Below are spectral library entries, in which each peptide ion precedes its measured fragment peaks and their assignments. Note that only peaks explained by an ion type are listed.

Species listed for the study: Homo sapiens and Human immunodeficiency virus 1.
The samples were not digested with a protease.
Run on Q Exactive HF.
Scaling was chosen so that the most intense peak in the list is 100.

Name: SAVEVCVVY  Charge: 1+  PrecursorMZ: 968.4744
• 136.076		6.4 = Imm-Y
• 229.118		5.7 = int(VE)
• 258.145		8.6 = b3
• 302.153		8.0 = int(VCV)
• 328.186		6.3 = int(VEV)
• 332.127		4.4 = int(EVC)
• 369.177		14.2 = b4-H2O
• 387.187		28.6 = b4
• 401.222		6.1 = int(VCVV)
• 431.196		13.6 = int(VEVC)
• 458.261		8.2 = a5
• 468.245		16.6 = b5-H2O
• 486.256		27.0 = b5
• 561.271		6.8 = a6
• 571.255		45.7 = b6-H2O
• 589.265		88.1 = b6
• 660.338		21.9 = a7
• 670.323		42.0 = b7-H2O
• 688.334		100.0 = b7
• 759.407		4.7 = a8
• 769.391		10.0 = b8-H2O
• 787.402		22.0 = b8
Confidence: 99%

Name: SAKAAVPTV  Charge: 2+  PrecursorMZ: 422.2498
• 60.044		3.6 = a1
• 70.065		100.0 = Imm-P
• 72.081		75.5 = Imm-V
• 74.060		3.9 = Imm-T
• 84.081		31.3 = Imm-K-NH3
• 115.087		9.7 = int(AA-CO)
• 118.086		35.4 = y1
• 131.082		11.3 = a2
• 143.081		7.0 = int(AA)
• 143.118		5.3 = int(AV-CO)
• 159.077		5.9 = b2
• 171.113		13.3 = int(AV)
• 181.097		4.3 = int(PT-H2O)
• 199.108		20.4 = int(PT)
• 200.139		2.8 = int(AK)
• 201.123		4.4 = y2-H2O
• 219.134		13.5 = y2
• 298.176		23.1 = y3-H2O
• 316.187		25.9 = y3
• 358.209		4.1 = b4
• 370.245		16.8 = int(KAAV)
• 429.246		11.9 = b5
• 500.319		7.2 = a6
• 528.314		48.0 = b6
• 597.371		6.0 = a7
• 625.366		4.6 = b7
• 667.413		5.0 = y7-H2O
Confidence: 99%

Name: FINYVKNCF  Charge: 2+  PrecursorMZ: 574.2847
• 84.081		10.4 = Imm-K-NH3
• 86.096		47.8 = Imm-L/I
• 87.055		2.1 = Imm-N
• 120.081		73.3 = Imm-F
• 136.076		6.5 = Imm-Y
• 166.086		11.0 = y1
• 218.060		4.1 = int(NC)
• 228.171		6.9 = int(VK)
• 233.165		100.0 = a2
• 250.119		8.5 = int(NY-CO)
• 261.160		20.1 = b2
• 269.096		2.5 = y2
• 278.114		11.7 = int(NY)
• 346.155		2.4 = int(KNC)
• 375.203		11.3 = b3
• 377.182		17.5 = int(NYV)
• 383.139		2.9 = y3
• 391.198		1.9 = int(INY)
• 445.223		2.3 = int(VKNC)
• 494.207		4.4 = y4-NH3
• 505.277		3.0 = int(NYVK)
• 511.234		25.1 = y4
• 538.266		2.2 = b4
• 593.275		1.9 = y5-NH3
• 610.302		14.4 = y5
• 619.320		6.0 = b5-H2O
• 756.339		1.9 = y6-NH3
• 773.365		7.3 = y6
• 870.381		7.1 = y7-NH3
• 887.408		17.7 = y7
Confidence: 99%

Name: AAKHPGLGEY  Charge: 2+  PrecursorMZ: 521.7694
• 84.045		12.2 = Imm-E-H2O
• 84.081		64.7 = Imm-K-NH3
• 86.097		21.9 = Imm-L/I
• 102.055		9.0 = Imm-E
• 110.071		27.6 = Imm-H
• 115.087		31.9 = a2
• 136.076		50.8 = Imm-Y
• 143.081		14.7 = b2
• 155.082		6.3 = int(PG)
• 159.077		6.8 = int(GE-CO)
• 182.081		83.4 = y1
• 187.071		20.5 = int(GE)
• 200.140		6.0 = int(AK)
• 235.119		8.6 = int(HP)
• 266.161		3.4 = int(KH)
• 268.166		9.5 = int(PGL)
• 271.177		6.4 = b3
• 293.113		30.8 = y2-H2O
• 300.155		4.8 = int(LGE)
• 325.187		4.9 = int(PGLG)
• 350.135		4.8 = y3-H2O
• 357.177		3.4 = int(GLGE)
• 368.146		3.9 = y3
• 390.225		64.6 = b4-H2O
• 408.236		17.3 = b4
• 422.227		3.4 = b9-H2O²⁺
• 454.230		19.1 = int(PGLGE)
• 562.310		10.0 = b6
• 617.294		7.3 = y6-H2O
• 635.304		58.1 = y6
• 647.401		9.7 = a7
• 657.383		2.9 = b7-H2O
• 675.394		20.1 = b7
• 704.420		3.2 = a8
• 732.415		16.5 = b8
• 754.353		3.9 = y7-H2O
• 772.362		5.4 = y7
• 833.462		27.0 = a9
• 843.447		3.0 = b9-H2O
• 861.457		63.2 = b9
• 900.458		20.1 = y8
• 971.494		16.7 = y9
• 1042.532		100.0 = prec
Confidence: 99%